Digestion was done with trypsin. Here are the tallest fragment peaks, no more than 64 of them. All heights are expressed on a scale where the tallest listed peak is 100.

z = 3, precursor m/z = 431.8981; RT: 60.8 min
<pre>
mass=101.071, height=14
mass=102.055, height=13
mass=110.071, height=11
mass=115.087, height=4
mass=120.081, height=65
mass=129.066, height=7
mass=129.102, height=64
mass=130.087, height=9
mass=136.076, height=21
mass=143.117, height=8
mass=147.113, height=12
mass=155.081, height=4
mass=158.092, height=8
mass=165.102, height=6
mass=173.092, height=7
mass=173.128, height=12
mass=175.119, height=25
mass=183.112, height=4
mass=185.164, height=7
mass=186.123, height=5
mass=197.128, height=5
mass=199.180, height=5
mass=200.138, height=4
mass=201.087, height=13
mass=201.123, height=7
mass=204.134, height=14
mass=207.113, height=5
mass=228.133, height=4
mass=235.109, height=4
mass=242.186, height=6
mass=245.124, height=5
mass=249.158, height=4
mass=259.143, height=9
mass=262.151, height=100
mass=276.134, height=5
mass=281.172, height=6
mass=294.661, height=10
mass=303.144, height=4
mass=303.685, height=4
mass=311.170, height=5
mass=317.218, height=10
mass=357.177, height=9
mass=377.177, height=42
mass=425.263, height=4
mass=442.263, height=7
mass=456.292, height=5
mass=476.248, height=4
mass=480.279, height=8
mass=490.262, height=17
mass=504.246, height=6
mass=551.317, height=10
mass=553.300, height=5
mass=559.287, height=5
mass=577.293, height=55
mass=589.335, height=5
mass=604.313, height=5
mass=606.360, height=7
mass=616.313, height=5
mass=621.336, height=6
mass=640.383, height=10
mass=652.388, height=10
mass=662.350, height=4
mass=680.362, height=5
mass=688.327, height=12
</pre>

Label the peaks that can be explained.
m/z 175.119: y1 +R
m/z 262.151: y2 +S
m/z 377.177: y3 +D
m/z 490.262: y4 +L
m/z 577.293: y5 +S
m/z 242.186: b2 +IK
m/z 442.263: b4 +AE
m/z 589.335: b5 +F
m/z 158.092: y1-NH3
m/z 245.124: y2-NH3
m/z 559.287: y5-H2O
m/z 688.327: y6-NH3
m/z 173.092: internal AE-CO
m/z 173.128: internal SL-CO
m/z 183.112: internal SL-H2O
m/z 200.138: internal KA
m/z 201.087: internal AE
m/z 201.123: internal SL
m/z 276.134: internal FQ
m/z 476.248: internal KAEF
m/z 101.071: Imm-Q
m/z 102.055: Imm-E
m/z 120.081: Imm-F

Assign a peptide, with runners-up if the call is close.
IKAEFQSLDSR (98%)

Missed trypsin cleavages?
1: after K2.